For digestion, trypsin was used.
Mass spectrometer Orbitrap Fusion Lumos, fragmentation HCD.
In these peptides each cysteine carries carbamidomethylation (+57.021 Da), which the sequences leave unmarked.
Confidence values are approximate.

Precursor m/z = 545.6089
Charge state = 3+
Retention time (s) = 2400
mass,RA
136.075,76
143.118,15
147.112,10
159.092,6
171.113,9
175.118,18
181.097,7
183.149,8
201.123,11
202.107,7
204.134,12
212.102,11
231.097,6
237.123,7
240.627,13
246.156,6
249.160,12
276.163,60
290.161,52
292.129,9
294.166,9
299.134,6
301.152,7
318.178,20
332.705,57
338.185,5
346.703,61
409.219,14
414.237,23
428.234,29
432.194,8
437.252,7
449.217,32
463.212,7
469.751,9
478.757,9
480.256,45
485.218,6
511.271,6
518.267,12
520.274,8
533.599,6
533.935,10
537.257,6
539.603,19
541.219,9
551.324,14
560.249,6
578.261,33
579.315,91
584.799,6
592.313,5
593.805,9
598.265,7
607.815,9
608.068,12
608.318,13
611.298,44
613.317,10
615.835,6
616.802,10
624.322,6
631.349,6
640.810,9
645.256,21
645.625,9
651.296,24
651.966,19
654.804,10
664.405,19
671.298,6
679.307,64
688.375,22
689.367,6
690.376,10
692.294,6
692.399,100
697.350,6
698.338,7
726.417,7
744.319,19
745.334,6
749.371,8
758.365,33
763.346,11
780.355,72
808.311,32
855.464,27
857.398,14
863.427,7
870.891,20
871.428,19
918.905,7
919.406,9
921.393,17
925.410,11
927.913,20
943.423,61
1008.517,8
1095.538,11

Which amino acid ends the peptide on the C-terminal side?
Lysine, K.

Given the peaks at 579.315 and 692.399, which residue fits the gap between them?
That is a gap of 113.084, so it matches leucine or isoleucine (L/I) (residue mass 113.084).

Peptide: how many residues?
It has 13 residues.

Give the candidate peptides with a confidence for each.
HRWVIYTTEMNGK
Estimated probability: 99%
Not ruled out: none found

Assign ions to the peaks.
* 147.112 = y1+
* 204.134 = y2+
* 318.178 = y3+
* 449.217 = y4+
* 578.261 = y5+
* 679.307 = y6+
* 780.355 = y7+
* 943.423 = y8+
* 749.371 = y12++
* 294.166 = b2+
* 240.627 = b3++
* 579.315 = b4+
* 290.161 = b4++
* 692.399 = b5+
* 346.703 = b5++
* 855.464 = b6+
* 428.234 = b6++
* 478.757 = b7++
* 593.805 = b9++
* 301.152 = y3-NH3+
* 432.194 = y4-NH3+
* 560.249 = y5-H2O+
* 925.410 = y8-H2O+
* 469.751 = b7-H2O++
* 520.274 = b8-H2O++
* 584.799 = b9-H2O++
* 551.324 = a4+
* 664.405 = a5+
* 539.603 = p-H2O+++
* 231.097 = int(TE)
* 136.075 = Imm-Y
* 159.092 = Imm-W

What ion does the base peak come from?
m/z: 692.399 | Ion: b5+ | Description: the first 5 residues (HRWVI), charge 1+

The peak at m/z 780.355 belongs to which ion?
The ion observed at m/z 780.355 is y7+. It represents the last 7 residues (TTEMNGK), charge 1+.